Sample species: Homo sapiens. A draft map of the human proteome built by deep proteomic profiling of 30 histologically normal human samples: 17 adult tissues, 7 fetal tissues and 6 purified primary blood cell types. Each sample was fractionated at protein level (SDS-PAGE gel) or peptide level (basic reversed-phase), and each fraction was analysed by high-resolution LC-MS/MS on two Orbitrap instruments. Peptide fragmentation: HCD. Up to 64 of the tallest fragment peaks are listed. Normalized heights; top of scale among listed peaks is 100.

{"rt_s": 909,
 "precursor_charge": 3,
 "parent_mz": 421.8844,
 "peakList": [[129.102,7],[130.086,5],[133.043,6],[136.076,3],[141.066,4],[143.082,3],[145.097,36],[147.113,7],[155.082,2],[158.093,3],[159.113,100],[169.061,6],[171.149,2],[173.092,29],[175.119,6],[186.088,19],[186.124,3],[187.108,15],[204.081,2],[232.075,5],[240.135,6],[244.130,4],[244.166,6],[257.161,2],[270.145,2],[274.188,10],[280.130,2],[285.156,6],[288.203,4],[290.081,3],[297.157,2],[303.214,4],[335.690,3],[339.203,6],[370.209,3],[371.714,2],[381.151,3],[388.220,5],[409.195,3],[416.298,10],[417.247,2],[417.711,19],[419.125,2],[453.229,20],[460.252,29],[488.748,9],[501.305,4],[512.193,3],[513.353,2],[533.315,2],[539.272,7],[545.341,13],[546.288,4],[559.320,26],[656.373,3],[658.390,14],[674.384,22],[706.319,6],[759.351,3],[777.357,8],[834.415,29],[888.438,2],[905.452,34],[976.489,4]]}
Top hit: SVTAAC(cam)EELRK (firm)
Modifications: carbamidomethylation on C6
Explained intensity: 66%
Bond coverage: 9 of 10
Protein match: Protein diaphanous homolog 1 (DIAPH1, O60610)
Location: 959-969
Taxon: Homo sapiens
Peak labels: y1 (147.113), y2 (303.214), y3 (416.298), y4 (545.341), y5 (674.384), y6 (834.415), y6++ (417.711), y7 (905.452), y7++ (453.229), y8 (976.489), y8++ (488.748), y9++ (539.272), b2 (187.108), y1-H2O (129.102), y1-NH3 (130.086), y5-H2O (656.373), y6-NH3++ (409.195), b3-H2O (270.145), a2 (159.113), int(AA) (143.082), int(TA-CO) (145.097), int(TA-H2O) (155.082), int(TA) (173.092), int(AC(cam)-CO) (204.081), int(AC(cam)) (232.075), int(TAA) (244.130), int(C(cam)E) (290.081), int(C(cam)EE) (419.125), imm(C(cam)) (133.043)